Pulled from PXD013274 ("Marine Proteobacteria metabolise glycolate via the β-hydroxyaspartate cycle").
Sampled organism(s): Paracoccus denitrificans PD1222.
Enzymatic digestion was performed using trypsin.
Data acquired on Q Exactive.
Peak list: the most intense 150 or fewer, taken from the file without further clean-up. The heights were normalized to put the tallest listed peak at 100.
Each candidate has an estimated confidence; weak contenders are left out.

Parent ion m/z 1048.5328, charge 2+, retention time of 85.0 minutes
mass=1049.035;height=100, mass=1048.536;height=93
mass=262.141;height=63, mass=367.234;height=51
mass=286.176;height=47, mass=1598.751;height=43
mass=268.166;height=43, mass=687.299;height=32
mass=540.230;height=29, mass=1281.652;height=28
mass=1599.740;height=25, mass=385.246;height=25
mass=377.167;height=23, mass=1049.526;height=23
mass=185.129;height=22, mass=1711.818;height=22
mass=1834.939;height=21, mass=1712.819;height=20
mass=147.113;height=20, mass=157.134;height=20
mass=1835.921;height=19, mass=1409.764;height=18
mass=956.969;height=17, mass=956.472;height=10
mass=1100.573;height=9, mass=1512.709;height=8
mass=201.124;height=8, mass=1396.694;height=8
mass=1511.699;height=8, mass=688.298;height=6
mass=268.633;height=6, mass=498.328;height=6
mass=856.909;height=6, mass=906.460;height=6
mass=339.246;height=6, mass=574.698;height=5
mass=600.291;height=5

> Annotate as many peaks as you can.
y1 +K (147.113) | y2 +D (262.141) | y3 +D (377.167) | y4 +Y (540.230) | y5 +F (687.299) | y10 (1281.652) | y11 +D (1396.694) | y12 +D (1511.699) | y13 +S (1598.751) | y14 +L (1711.818) | y16 2+ +TV (956.472) | b2 +AL (185.129) | b3 +T (286.176) | b4 +V (385.246) | b5 +L (498.328) | b10 (1100.573) | b13 +PLV (1409.764) | b16 +FYD (1834.939) | b3-H2O (268.166) | b4-H2O (367.234) | a2 (157.134) | precursor 2+ (1048.536) | TV internal (201.124) | y5 iso1 (688.298) | y16 2+ iso1 (956.969) | precursor 2+ iso1 (1049.035) | y12 iso1 (1512.709) | y14 iso1 (1712.819)

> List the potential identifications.
ALTVLSDDERPLVFYDDK [0.99]

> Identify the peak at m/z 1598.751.
That's y13 at m/z 1598.751, in other words the last 13 residues (SDDERPLVFYDDK), charge 1+.